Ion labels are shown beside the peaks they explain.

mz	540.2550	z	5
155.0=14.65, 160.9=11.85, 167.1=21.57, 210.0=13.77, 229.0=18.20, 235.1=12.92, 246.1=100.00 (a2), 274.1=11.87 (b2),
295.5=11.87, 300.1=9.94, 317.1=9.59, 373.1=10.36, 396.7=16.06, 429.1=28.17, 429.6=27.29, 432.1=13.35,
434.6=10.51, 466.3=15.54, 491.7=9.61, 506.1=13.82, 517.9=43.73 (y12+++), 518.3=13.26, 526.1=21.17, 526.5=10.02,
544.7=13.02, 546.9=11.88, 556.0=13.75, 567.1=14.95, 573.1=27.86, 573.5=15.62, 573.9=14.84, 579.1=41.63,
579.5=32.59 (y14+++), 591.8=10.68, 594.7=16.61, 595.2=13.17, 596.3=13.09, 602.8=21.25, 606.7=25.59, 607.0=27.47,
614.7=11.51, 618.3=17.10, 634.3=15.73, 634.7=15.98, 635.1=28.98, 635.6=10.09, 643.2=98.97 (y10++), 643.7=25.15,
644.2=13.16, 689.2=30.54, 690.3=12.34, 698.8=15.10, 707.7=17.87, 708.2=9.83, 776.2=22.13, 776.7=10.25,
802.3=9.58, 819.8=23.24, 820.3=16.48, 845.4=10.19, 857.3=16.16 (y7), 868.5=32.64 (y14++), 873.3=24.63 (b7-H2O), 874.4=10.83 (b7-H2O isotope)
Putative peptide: C(+57.02)IC(+57.02)RPGFAPSHEPHH(+57.02)C(+57.02)TPARPR
Reliability: 60%
Next best: C(+57.02)IC(+57.02)RPGFAPSHEPH(+57.02)HC(+57.02)TPARPR [25%]

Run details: Proteins were cut into peptides with trypsin. The method of fragmentation was HCD. Expect fragment mass errors of up to 0.5 m/z.